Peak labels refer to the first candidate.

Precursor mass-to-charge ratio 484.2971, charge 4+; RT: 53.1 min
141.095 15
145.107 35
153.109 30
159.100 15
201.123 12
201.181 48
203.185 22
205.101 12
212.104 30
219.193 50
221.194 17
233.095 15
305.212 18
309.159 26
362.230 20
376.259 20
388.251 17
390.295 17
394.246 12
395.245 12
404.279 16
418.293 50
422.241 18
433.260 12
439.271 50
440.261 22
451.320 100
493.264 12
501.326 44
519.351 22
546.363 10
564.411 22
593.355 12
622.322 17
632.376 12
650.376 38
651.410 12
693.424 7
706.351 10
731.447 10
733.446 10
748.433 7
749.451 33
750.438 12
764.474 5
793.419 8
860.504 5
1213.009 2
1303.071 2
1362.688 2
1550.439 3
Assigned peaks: tag ion 305.212, a1+ 390.295, b1+ 418.293, PPNI internal 422.241, y1+ 451.320, b2-H2O+ 501.326, b2+ 519.351, y2+ 564.411, y8++ 593.355, b3-H2O+ 632.376, b3+ 650.376, b4-H2O+ 731.447, b4+ 749.451, y11-NH3++ 750.438, y4+ 764.474
Peptide: [+304.2054]-LTMVPPNIAELK[+304.2054]
Match probability: 99%
Mods: an iTRAQ 8-plex tag on the N-terminus and an iTRAQ 8-plex tag on K12
Calculated mass: 1933.1532 Da
Intensity explained: 40%
Cleavages seen: 7 of 11
Protein: Ras suppressor protein 1 (RSU1, Q15404)
Neutral mass: 1933.159 Da
Order not shown by the fragments: P5-I8, A9-E10

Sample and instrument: Organism(s): Homo sapiens. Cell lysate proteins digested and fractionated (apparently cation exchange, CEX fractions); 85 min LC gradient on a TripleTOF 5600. The proteins underwent trypsin digestion. Acquisition was done on TripleTOF 5600.